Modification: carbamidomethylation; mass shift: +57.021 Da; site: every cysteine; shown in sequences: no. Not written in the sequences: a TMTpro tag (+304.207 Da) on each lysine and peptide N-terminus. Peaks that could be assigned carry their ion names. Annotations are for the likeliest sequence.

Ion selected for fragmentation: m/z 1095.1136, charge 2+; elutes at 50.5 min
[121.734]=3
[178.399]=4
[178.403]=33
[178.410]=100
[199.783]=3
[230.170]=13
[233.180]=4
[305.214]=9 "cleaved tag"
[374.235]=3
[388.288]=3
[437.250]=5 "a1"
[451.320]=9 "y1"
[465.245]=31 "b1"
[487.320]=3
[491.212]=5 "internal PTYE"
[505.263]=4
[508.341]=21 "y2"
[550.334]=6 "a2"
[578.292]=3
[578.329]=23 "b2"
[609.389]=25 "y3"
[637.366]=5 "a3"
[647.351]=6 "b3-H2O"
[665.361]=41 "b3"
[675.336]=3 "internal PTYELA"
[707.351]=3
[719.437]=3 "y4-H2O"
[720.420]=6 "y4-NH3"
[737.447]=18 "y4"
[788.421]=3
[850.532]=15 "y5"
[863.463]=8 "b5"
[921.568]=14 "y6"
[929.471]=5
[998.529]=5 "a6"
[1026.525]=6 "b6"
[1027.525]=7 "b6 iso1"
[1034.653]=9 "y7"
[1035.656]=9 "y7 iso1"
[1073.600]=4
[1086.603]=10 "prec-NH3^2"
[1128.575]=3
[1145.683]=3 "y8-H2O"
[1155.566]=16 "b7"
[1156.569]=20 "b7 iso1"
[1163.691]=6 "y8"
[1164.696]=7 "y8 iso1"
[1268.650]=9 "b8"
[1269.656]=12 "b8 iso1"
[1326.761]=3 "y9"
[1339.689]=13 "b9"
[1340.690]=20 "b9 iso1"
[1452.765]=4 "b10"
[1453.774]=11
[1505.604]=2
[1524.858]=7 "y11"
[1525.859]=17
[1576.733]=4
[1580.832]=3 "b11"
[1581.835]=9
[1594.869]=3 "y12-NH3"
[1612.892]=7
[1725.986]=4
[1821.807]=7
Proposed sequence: CLSPTYELALQTGK (high)
Formula: C85[13C]14H163N19[15N]4O29S | Theoretical neutral mass: 2188.2059 Da | Matched intensity: 63% | Bonds covered: 12 of 13 | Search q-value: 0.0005 | Measured neutral mass: 2188.213 Da | Specificity: one end was not made by the enzyme

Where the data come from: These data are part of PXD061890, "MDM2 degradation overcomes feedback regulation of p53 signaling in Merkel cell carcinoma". In terms of species, the sample is from Homo sapiens. Proteolysis: trypsin. Instrument used: Orbitrap Fusion Lumos. Fragmentation used: HCD.